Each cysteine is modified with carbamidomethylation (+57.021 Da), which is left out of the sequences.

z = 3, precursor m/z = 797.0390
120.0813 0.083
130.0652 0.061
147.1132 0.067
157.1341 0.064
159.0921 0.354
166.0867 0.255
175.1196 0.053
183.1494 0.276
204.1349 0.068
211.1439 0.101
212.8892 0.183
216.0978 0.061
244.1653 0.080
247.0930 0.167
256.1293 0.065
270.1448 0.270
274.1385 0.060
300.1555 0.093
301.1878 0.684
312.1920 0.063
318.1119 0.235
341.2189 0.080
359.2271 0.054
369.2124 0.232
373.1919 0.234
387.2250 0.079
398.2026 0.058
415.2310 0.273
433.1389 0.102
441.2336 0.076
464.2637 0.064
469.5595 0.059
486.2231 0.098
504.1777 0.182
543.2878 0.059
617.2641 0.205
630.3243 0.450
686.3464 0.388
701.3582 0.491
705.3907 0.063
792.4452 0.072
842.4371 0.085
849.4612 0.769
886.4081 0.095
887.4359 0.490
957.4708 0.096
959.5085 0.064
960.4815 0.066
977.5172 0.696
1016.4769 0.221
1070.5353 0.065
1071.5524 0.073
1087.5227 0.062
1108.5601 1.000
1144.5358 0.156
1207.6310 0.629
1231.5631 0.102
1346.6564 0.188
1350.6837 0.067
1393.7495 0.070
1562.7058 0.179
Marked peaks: [(147.1132, "y1"), (204.1349, "y2"), (301.1878, "y3"), (415.2310, "y4"), (543.2878, "y5"), (630.3243, "y6"), (701.3582, "y7"), (887.4359, "y8"), (1016.4769, "y9"), (1087.5227, "y10"), (1144.5358, "y11"), (1231.5631, "y12"), (1562.7058, "y15"), (318.1119, "b3"), (433.1389, "b4"), (504.1777, "b5"), (617.2641, "b6"), (398.2026, "y4-NH3"), (216.0978, "SGA internal"), (300.1555, "DAL internal"), (312.1920, "PIT internal"), (441.2336, "PITE internal"), (159.0921, "imm(W)")]
Proposed sequence: ADMDALPITETSGAEWASQNPGK
Confidence: firm, 99%
Modifications: none
Formula: C101H157N27O38S
Theoretical neutral mass: 2388.0904 Da
Error: +2.0 ppm
Intensity explained: 40%

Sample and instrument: The sample was obtained from Brucella abortus. The sample: strain: 104-M; material: cells. Proteins were digested with trypsin. Instrument for these spectra: Q Exactive.